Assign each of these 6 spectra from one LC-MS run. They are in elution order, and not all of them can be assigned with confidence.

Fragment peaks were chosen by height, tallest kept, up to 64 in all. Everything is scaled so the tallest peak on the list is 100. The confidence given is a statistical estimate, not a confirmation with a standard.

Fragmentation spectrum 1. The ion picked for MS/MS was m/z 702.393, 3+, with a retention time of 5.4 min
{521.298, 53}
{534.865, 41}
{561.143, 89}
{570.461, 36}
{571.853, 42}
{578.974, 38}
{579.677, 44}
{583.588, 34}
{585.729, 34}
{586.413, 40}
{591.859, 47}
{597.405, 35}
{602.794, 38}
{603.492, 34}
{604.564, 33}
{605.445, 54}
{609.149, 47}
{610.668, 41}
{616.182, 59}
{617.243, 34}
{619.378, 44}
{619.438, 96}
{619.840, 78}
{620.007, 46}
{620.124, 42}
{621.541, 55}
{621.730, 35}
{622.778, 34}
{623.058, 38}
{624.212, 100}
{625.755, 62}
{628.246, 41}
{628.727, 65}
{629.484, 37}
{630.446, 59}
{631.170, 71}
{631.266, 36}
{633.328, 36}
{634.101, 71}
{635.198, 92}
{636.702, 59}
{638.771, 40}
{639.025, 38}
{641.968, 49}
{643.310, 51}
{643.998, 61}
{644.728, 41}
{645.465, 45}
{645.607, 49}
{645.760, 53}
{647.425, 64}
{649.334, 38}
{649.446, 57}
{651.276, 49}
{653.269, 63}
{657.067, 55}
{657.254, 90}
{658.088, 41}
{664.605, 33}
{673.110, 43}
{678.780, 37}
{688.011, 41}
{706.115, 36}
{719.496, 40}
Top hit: none found
Neutral mass: 2104.157 Da

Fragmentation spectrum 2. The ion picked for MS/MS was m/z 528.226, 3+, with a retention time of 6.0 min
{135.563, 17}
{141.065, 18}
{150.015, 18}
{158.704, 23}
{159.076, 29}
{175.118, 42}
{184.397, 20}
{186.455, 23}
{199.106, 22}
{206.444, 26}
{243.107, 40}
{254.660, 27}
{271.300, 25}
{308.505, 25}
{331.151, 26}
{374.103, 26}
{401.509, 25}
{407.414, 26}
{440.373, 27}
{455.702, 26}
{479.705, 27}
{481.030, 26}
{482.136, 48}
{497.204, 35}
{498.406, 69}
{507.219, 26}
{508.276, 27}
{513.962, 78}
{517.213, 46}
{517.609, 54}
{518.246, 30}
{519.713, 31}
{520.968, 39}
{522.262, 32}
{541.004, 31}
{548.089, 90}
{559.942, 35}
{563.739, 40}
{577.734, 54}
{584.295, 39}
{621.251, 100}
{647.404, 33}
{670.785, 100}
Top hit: NQVDSETHC[+57.0215]HAER - likely, 80% or something else - unlikely, 20%
Neutral mass: 1581.656 Da
Explained peaks: 175.118 -> y1 | 455.702 -> y7++ | 563.739 -> y9++ | 621.251 -> y10++ | 670.785 -> y11++ | 243.107 -> b2

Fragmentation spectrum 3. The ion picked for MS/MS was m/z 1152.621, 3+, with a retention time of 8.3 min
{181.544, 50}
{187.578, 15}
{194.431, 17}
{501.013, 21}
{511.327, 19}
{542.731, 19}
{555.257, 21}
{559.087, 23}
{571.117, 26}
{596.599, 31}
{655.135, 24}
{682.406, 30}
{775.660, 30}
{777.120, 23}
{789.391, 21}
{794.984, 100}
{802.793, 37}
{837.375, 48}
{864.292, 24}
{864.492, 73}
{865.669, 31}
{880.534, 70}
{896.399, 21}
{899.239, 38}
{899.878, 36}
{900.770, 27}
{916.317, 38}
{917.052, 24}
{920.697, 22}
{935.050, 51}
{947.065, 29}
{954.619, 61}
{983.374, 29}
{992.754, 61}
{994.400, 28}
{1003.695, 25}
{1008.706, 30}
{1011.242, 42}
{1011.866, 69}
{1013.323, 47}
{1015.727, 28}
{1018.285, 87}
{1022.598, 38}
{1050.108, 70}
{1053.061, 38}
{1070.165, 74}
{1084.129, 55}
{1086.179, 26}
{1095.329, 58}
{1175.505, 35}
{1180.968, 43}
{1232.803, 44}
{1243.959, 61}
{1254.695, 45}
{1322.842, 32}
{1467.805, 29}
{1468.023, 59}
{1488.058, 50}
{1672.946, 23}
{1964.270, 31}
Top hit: no reliable match
Neutral mass: 3454.841 Da

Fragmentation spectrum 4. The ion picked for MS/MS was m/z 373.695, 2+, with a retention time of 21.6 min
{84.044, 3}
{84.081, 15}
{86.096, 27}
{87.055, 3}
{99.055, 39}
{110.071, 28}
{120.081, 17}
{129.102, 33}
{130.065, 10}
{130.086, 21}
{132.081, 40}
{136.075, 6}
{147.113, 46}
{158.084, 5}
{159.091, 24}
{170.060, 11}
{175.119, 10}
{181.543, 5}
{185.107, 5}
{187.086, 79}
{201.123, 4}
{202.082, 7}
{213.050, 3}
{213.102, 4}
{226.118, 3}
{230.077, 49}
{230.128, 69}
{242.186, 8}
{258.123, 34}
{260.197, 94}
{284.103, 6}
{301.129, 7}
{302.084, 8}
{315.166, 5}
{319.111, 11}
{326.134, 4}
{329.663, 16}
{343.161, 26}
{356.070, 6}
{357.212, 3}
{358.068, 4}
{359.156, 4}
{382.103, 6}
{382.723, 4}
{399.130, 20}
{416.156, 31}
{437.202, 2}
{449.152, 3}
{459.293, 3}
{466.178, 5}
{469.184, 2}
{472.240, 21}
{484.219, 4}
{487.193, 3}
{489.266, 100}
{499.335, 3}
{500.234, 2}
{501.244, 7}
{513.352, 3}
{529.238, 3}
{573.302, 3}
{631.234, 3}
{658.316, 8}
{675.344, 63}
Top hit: no confident match
Neutral mass: 745.375 Da

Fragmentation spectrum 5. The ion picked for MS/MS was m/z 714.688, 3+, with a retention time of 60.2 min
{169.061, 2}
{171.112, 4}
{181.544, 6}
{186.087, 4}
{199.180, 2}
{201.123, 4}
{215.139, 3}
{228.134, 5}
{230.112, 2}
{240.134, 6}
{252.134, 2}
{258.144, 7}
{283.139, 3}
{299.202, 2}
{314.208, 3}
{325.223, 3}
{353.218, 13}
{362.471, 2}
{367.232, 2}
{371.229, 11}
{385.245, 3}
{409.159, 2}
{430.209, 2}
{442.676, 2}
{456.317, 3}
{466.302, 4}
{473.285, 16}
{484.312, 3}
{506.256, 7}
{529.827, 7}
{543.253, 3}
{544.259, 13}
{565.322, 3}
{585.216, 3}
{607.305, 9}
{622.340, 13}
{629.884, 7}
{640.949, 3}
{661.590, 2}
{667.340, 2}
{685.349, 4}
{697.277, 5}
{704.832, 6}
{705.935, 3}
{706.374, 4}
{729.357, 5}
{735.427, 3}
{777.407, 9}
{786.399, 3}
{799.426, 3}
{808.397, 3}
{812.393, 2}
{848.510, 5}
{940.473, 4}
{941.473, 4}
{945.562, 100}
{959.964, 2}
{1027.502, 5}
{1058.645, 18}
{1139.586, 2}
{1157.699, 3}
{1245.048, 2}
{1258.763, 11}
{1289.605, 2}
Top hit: unassigned
Neutral mass: 2141.042 Da
Part of the spectrum fits: AVSILPLLGHGVPR, charge 2, m/z 714.94; its peaks: 171.112 -> b2 | 258.144 -> b3 | 371.229 -> b4 | 484.312 -> b5 | 565.322 -> y5 | 622.340 -> y6 | 735.427 -> y7 | 848.510 -> y8 | 945.562 -> y9 | 1058.645 -> y10 | 1157.699 -> b12 | 1258.763 -> y12

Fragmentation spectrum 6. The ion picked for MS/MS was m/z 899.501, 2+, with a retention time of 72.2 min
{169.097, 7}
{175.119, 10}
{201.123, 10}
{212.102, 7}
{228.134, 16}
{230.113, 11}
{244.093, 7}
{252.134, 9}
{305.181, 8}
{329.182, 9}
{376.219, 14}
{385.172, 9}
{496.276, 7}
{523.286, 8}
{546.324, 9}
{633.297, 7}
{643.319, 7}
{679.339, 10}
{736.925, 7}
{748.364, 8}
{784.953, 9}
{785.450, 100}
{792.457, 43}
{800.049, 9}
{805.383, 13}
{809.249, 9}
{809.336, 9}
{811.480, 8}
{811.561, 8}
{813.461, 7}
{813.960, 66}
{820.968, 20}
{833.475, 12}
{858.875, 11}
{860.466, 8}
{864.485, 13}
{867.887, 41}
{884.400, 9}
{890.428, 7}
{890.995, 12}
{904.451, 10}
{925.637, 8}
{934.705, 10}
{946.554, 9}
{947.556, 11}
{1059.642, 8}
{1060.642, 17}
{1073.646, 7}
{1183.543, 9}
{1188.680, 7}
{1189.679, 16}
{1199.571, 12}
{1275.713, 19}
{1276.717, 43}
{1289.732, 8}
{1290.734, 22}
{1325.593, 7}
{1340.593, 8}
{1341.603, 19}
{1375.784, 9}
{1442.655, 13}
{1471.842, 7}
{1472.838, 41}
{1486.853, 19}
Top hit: GGTLQIQLAKESFLHR - unlikely, 35% or something else - likely, 65%
Neutral mass: 1796.987 Da
Explained peaks: 175.119 -> y1 | 329.182 -> b4 | 811.480 -> b8 | 1486.853 -> b14 | 833.475 -> y14-H2O++ | 864.485 -> b9-H2O | 890.995 -> prec-NH3++

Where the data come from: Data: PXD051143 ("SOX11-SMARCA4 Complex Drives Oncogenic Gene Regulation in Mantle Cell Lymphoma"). Organism: Homo sapiens. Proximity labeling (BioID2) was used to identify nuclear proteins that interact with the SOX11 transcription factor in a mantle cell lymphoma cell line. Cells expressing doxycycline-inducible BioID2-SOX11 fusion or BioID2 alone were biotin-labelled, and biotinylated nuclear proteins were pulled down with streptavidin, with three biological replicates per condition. The sample: strain: JVM2; material: nuclear protein extract; genotype: BioID2-SOX11 fusion; treatment: doxycycline 0.1 ug/mL and biotin 50 uM; time: 24 h; extract: streptavidin pull-down of biotinylated proteins. For digestion, trypsin was used. MS/MS on Orbitrap Fusion Lumos, fragmentation by HCD.